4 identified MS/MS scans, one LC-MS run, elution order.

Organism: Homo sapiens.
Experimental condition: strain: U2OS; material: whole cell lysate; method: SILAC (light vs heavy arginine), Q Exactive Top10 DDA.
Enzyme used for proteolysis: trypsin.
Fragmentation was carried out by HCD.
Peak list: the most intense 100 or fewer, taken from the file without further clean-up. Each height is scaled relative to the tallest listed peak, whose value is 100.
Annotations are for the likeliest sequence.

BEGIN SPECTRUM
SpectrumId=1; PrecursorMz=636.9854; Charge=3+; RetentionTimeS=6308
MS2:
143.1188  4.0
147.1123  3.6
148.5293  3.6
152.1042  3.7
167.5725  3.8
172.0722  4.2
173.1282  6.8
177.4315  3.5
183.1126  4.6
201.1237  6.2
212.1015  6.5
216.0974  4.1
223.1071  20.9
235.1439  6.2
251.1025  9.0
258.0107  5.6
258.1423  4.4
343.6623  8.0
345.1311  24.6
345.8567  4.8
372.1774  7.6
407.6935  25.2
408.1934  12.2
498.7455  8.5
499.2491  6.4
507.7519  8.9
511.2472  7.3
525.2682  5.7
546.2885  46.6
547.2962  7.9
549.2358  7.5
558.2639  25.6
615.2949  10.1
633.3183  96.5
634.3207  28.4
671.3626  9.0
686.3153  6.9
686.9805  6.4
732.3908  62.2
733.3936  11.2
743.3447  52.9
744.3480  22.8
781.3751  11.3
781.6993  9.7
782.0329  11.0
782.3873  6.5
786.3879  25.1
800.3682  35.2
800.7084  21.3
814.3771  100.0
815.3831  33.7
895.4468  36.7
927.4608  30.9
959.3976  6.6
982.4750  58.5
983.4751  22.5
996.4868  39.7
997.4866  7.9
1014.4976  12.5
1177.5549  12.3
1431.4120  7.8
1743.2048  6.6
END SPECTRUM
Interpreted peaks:
147.11 → y1
546.29 → y5
633.32 → y6
732.39 → y7
895.45 → y8
982.48 → y9
558.26 → b5
615.29 → b6
686.32 → b7
343.66 → b7 2+
743.34 → b8
372.18 → b8 2+
814.38 → b9
407.69 → b9 2+
927.46 → b10
1014.50 → b11
507.75 → b11 2+
1177.55 → b12
996.49 → b11-H2O
498.75 → b11-H2O 2+
786.39 → a9
173.13 → int LS-CO
183.11 → int LS-H2O
201.12 → int LS
212.10 → int PN
216.10 → int SQ
223.11 → int SY-CO
251.10 → int SY
408.19 → b9 2+ 13C
499.25 → b11-H2O 2+ 13C
547.30 → y5 13C
634.32 → y6 13C
733.39 → y7 13C
744.35 → b8 13C
815.38 → b9 13C
983.48 → y9 13C
997.49 → b11-H2O 13C
Ranking:
#1 RSQAN[Deamidated]GAGALSYVSPNTSK	fairly high, 90%
#2 RSQ[Deamidated]ANGAGALSYVSPNTSK	very low, 10%
Too few site-determining ions to place the modification firmly.
Modified residues: deamidation on N5
Molecular formula: C79H129N25O30
Monoisotopic mass: 1907.9337 Da
Precursor mass error: +0.3 ppm
Organism: Homo sapiens
Order taken from the database: R1-N5, P15-S18

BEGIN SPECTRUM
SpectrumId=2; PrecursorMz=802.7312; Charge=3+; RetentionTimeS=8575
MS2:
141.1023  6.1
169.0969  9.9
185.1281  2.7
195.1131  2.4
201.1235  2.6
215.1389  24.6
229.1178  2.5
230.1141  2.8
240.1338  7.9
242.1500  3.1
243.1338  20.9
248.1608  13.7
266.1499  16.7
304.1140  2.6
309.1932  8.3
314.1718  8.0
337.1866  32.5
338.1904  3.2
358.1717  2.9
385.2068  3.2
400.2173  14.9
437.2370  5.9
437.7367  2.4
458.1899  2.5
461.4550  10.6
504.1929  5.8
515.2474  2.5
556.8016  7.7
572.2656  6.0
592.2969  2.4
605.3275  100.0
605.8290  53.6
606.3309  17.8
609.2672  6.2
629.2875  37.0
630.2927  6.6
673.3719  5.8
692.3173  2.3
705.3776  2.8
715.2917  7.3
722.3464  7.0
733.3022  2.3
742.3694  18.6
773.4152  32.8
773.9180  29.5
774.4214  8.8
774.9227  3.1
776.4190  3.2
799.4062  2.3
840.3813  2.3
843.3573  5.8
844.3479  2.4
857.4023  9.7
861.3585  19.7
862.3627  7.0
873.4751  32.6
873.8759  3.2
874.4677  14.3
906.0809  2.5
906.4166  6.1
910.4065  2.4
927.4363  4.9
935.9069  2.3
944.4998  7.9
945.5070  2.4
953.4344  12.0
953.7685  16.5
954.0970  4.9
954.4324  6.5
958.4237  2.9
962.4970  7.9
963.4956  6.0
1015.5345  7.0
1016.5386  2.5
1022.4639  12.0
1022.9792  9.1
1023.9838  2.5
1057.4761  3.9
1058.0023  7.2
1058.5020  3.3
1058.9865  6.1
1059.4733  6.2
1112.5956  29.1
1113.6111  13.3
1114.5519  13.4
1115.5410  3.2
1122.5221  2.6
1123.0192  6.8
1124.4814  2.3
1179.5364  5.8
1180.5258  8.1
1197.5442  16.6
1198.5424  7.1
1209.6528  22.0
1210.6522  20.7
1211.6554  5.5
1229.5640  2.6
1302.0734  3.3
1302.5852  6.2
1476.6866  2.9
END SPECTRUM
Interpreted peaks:
248.16 → y2
592.30 → y6
705.38 → y7
776.42 → y8
873.48 → y9
437.24 → y9 2+
944.50 → y10
1015.53 → y11
1112.60 → y12
556.80 → y12 2+
1209.65 → y13
605.33 → y13 2+
773.42 → y17 2+
304.11 → b3
504.19 → b5
733.30 → b7
861.36 → b8
958.42 → b9
1197.54 → b12
715.29 → b7-H2O
843.36 → b8-H2O
1179.54 → b12-H2O
1180.53 → b12-NH3
141.10 → int PA-CO
169.10 → int PA
185.13 → int AL
195.11 → int PP
201.12 → int LS
230.11 → int TQ
240.13 → int PAA
266.15 → int PPA
337.19 → int PPAA
358.17 → int TQQ
338.19 → int PPAA 13C
437.74 → y9 2+ 13C
605.83 → y13 2+ 13C
606.33 → y13 2+ 13C2
773.92 → y17 2+ 13C
774.42 → y17 2+ 13C2
774.92 → y17 2+ 13C3
862.36 → b8 13C
945.51 → y10 13C
1016.54 → y11 13C
1198.54 → b12 13C
1210.65 → y13 13C
1211.66 → y13 13C2
Ranking:
#1 SSEAETQQPPAAPPAAPALSAADTK	high, 99%
Modified residues: none
Molecular formula: C102H164N28O39
Monoisotopic mass: 2405.1710 Da
Precursor mass error: +0.3 ppm
Organism: Homo sapiens
Order taken from the database: S1-E3, A4-E5, T6-Q7, P10-A12, S20-D23, T24-K25

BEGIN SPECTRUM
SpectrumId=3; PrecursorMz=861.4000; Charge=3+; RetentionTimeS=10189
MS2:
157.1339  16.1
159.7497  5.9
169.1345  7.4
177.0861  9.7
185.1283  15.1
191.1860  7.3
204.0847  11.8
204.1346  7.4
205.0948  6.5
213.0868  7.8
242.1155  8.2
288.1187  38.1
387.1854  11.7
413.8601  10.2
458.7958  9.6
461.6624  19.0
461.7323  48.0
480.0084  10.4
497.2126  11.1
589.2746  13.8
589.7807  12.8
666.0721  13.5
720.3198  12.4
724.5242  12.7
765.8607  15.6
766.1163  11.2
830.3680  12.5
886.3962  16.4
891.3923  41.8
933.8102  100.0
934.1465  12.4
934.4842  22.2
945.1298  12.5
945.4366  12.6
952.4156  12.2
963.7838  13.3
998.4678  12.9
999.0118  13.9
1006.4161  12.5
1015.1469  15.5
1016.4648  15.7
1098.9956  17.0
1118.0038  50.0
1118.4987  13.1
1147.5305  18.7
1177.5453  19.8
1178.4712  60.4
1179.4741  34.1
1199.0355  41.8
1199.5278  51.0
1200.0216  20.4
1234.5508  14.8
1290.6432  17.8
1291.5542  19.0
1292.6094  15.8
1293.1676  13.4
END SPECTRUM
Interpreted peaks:
720.32 → y6
891.39 → y8
1006.42 → y9
1178.47 → y11
1291.55 → y12
1016.46 → y18 2+
1199.04 → y21 2+
1234.55 → y22 2+
185.13 → b2
1177.55 → b10
589.27 → b10 2+
1290.64 → b11
157.13 → a2
589.78 → b10 2+ 13C
1179.47 → y11 13C
1199.53 → y21 2+ 13C
1200.02 → y21 2+ 13C2
Ranking:
#1 IAYSDEVRNELLGDDGNSSENQR selected as M+1	fairly high, 90%
Modified residues: none
Molecular formula: C104H165N33O44
Monoisotopic mass: 2580.1688 Da
Organism: Homo sapiens
Order taken from the database: Y3-D5, E6-E10, G13-D14, G16-N17, S18-R23

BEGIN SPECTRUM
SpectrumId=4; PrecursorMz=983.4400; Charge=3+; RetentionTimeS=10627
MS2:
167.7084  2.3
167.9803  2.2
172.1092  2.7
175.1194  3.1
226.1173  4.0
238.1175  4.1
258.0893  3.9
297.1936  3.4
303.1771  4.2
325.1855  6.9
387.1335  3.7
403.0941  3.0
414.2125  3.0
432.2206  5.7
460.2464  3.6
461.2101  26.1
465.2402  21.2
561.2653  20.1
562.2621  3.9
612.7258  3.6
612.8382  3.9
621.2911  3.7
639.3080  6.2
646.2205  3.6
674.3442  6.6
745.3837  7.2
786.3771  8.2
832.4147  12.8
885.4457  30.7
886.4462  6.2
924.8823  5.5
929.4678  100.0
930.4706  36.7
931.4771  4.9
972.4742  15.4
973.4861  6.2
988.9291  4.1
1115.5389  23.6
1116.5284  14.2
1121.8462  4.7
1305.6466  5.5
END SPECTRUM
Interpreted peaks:
175.12 → y1
303.18 → y2
432.22 → y3
561.27 → y4
674.34 → y5
745.38 → y6
832.41 → y7
929.47 → y8
465.24 → y8 2+
1115.54 → y10
226.12 → b3
325.19 → b4
639.31 → b8
786.38 → b9
885.45 → b10
972.47 → b11
414.21 → y3-H2O
621.29 → b8-H2O
297.19 → a4
258.09 → int PC[Carbamidomethyl]
387.13 → int PC[Carbamidomethyl]E
886.45 → b10 13C
930.47 → y8 13C
931.48 → y8 13C2
973.49 → b11 13C
Ranking:
#1 PGAVGAGEFVSPC[Carbamidomethyl]ESGDNTGEPSALEEQR selected as M+1	fairly high, 90%
Modified residues: carbamidomethylation on C13
Molecular formula: C121H187N35O49S
Monoisotopic mass: 2946.2938 Da
Organism: Homo sapiens
Order taken from the database: P1-A3, G5-E8, P12-T19, G20-E21